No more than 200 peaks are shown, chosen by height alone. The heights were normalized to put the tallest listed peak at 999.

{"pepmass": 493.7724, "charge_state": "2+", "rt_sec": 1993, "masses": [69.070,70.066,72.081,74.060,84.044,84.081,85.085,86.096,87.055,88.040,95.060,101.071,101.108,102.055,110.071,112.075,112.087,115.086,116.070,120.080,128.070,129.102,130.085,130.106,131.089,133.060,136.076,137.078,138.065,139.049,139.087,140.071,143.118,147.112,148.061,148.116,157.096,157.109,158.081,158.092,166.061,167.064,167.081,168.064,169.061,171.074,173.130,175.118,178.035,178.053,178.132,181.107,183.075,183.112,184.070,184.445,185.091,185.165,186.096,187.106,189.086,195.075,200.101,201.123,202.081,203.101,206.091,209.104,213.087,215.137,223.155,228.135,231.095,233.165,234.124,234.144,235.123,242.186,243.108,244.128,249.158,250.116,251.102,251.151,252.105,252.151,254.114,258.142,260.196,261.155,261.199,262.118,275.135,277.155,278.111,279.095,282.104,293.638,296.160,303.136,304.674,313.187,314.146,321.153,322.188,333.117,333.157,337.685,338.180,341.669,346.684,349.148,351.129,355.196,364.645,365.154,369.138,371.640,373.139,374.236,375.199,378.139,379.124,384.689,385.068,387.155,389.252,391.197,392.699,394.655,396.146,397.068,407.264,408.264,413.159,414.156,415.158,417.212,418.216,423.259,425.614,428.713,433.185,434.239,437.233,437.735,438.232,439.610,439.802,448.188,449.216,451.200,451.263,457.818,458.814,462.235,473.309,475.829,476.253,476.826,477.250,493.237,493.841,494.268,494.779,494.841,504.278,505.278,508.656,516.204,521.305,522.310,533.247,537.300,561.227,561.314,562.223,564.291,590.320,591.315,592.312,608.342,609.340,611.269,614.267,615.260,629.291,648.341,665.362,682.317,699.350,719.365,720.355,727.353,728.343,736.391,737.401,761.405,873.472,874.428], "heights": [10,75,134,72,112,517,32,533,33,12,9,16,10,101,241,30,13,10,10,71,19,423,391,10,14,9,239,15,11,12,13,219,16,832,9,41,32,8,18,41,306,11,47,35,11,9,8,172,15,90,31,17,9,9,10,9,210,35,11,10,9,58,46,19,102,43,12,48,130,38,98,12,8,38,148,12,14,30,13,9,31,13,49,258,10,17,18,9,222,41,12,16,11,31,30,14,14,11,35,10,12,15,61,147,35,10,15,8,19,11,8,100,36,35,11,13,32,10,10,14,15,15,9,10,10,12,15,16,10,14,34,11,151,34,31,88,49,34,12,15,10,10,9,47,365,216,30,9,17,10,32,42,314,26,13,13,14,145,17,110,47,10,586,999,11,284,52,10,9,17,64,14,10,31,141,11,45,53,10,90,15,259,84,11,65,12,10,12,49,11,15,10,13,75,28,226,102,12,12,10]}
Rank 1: IHAQNYLK
Match confidence: 99%
Modifications: none | Formula: C45H71N13O12 | Monoisotopic mass: 985.5345 Da | Cleavages seen: 7 of 7 | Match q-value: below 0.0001 | Protein: Proteasome subunit alpha type-3 (PRE9, P23638) | Organism: Saccharomyces cerevisiae | Observed mass: 985.530 Da | Stretches of unproven order: none
Peak assignments:
* 84.04 = imm(Q-NH3)
* 84.08 = imm(K-NH3)
* 85.09 = imm(K-NH3) iso1
* 86.10 = imm(L/I)
* 87.06 = imm(N)
* 101.07 = imm(Q)
* 101.11 = imm(K)
* 110.07 = imm(H)
* 129.10 = y1-H2O+
* 130.09 = y1-NH3+
* 130.11 = y1-H2O+ iso1
* 131.09 = y1-NH3+ iso1
* 136.08 = imm(Y)
* 137.08 = imm(Y) iso1
* 147.11 = y1+
* 148.12 = y1+ iso1
* 223.16 = a2+
* 242.19 = y2-H2O+
* 251.15 = b2+
* 260.20 = y2+
* 261.20 = y2+ iso1
* 314.15 = internal AQN
* 322.19 = b3+
* 391.20 = internal NYL
* 423.26 = y3+
* 428.71 = y7-NH3++
* 437.23 = y7++
* 437.74 = y7++ iso1
* 537.30 = y4+
* 564.29 = b5+
* 648.34 = y5-NH3+
* 665.36 = y5+
* 719.37 = y6-NH3+
* 727.35 = b6+
* 736.39 = y6+
* 737.40 = y6+ iso1
* 873.47 = y7+

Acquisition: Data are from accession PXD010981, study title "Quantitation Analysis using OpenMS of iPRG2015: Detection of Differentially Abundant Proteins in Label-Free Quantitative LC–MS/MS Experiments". Organism of origin: Saccharomyces cerevisiae. Experimental condition: strain: S288c (ATCC 204508); material: tryptic digest of whole cells with spiked-in protein digests; spike-in mixture: sample 1. Digestion of the proteins employed trypsin. Fragmentation was carried out by HCD, with Q Exactive as the instrument.